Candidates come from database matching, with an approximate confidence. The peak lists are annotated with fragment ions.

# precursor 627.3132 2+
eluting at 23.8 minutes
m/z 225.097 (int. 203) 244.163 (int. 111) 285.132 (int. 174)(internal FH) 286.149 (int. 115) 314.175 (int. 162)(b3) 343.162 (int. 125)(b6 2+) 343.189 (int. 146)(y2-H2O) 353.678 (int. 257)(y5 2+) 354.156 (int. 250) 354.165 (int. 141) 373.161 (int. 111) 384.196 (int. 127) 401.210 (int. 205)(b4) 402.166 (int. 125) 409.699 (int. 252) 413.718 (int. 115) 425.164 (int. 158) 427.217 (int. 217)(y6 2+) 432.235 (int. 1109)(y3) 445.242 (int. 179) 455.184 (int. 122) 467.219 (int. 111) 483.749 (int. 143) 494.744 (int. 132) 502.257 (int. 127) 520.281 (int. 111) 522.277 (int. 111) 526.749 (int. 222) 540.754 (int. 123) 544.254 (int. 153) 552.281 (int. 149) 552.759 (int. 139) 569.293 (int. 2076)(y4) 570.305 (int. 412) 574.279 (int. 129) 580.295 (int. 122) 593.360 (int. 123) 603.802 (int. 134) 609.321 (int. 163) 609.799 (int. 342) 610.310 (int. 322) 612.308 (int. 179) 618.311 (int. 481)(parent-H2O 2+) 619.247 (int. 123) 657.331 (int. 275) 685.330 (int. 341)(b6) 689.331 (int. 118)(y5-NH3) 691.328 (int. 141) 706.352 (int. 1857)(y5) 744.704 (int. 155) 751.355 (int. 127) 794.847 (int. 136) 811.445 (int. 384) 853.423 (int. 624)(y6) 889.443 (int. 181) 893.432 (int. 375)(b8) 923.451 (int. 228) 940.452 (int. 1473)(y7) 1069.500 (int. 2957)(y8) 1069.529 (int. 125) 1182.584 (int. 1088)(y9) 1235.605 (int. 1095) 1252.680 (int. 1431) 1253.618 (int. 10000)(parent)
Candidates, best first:
  ALESFHHAWR (0.99)
Molecular formula: C58H80N18O14; Calculated monoisotopic mass: 1252.6101 Da; Explained intensity: 71%; Bonds covered: 8 of 9; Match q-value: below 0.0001; Protein match: Aminopeptidase N (pepN, P37893); Taxon: Caulobacter vibrioides; Precursor neutral mass: 1252.612 Da; Residues whose order the peaks leave open: W9-R10

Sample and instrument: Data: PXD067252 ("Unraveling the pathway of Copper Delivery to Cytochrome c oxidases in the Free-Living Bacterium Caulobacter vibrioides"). Sample from Caulobacter vibrioides NA1000. Conditions of this sample: strain: NA1000; material: whole cells. Protein cleavage by trypsin. The data come from timsTOF Pro.